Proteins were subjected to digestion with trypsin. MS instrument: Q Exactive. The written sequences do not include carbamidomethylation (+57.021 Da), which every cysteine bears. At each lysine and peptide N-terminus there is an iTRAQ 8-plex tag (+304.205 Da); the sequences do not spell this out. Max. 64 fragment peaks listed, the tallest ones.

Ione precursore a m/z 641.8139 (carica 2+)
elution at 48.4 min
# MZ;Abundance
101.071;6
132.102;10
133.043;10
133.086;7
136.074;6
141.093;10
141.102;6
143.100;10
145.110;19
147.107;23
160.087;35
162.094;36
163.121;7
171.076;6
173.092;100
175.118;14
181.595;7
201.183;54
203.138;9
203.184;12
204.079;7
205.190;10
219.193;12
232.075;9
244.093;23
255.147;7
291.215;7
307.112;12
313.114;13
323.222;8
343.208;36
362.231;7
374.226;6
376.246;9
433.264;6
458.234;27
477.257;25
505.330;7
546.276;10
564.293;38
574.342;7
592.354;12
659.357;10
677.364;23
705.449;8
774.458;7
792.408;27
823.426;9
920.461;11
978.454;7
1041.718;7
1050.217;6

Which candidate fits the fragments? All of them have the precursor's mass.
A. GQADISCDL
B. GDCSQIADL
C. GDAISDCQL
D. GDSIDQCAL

(D)
The number of matched b and y ions is 2 for A, 3 for B, 3 for C and 8 for D.

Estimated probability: 99%
Interpreted peaks: 564.293 (b3), 792.408 (b5), 477.257 (b2), 677.364 (b4), 920.461 (b6), 133.043 (Imm-C(cam)), 659.357 (b4-H2O), 132.102 (y1), 546.276 (b3-H2O), 203.138 (y2), 362.231 (b1), 101.071 (Imm-Q)